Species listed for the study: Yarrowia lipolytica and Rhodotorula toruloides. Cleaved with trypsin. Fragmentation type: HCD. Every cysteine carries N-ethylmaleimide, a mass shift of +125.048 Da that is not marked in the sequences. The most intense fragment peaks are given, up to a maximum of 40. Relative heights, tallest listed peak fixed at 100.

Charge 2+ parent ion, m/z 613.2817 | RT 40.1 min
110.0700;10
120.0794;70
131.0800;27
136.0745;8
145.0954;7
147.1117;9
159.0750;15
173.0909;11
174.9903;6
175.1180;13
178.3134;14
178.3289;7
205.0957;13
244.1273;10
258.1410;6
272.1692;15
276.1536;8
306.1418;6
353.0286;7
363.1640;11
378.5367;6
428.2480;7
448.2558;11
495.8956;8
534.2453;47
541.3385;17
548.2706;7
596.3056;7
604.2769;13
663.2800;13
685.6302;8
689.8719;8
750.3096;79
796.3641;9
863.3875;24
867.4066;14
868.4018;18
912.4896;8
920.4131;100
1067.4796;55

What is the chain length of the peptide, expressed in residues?
Number of residues: 11.

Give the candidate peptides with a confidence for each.
  SAFGLSEEEEK (0.99)

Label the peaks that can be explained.
920.4131 y8
750.3096 y6
120.0794 F immonium
1067.4796 y9
131.0800 a2
863.3875 y7
159.0750 b2
205.0957 internal FG
604.2769 prec-H2O++
663.2800 y5
363.1640 b4
147.1117 y1
276.1536 y2
258.1410 y2-H2O
306.1418 b3

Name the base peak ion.
It is y8 at m/z 920.4131: the last 8 residues (GLSEEEEK), charge 1+.

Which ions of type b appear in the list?
b2, b3 and b4.

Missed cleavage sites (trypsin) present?
No, none.

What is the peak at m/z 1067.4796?
m/z 1067.4796 corresponds to y9, i.e. the last 9 residues (FGLSEEEEK), charge 1+.